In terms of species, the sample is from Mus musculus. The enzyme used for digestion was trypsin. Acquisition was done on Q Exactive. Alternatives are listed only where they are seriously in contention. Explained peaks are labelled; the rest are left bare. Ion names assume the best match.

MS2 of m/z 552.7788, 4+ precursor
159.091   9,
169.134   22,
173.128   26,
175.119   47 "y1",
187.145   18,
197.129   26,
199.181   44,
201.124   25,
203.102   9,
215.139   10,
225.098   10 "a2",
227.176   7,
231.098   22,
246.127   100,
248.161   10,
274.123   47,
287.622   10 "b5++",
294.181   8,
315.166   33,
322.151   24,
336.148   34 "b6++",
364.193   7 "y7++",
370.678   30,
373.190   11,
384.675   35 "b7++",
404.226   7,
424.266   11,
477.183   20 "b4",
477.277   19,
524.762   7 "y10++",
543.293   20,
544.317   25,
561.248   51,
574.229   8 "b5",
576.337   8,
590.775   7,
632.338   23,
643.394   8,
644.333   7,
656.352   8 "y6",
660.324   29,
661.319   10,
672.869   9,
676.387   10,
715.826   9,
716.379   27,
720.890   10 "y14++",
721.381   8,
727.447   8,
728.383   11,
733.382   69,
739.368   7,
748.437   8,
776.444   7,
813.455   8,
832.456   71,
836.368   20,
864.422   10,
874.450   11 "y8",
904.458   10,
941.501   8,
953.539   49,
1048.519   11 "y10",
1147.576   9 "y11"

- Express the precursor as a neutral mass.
  Neutral mass = 4 × (m/z − 1.00728) = 2207.086 Da.

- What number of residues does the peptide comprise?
  21 amino acid residues.

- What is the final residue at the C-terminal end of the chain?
  Arginine, R.

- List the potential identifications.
  1) DHSHPPPPPVVSSFAASHSVR (0.99)

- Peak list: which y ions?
  y1, y6, y7, y8, y10, y11 and y14.

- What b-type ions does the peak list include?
  b4, b5, b6 and b7.

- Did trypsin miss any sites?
  There are none.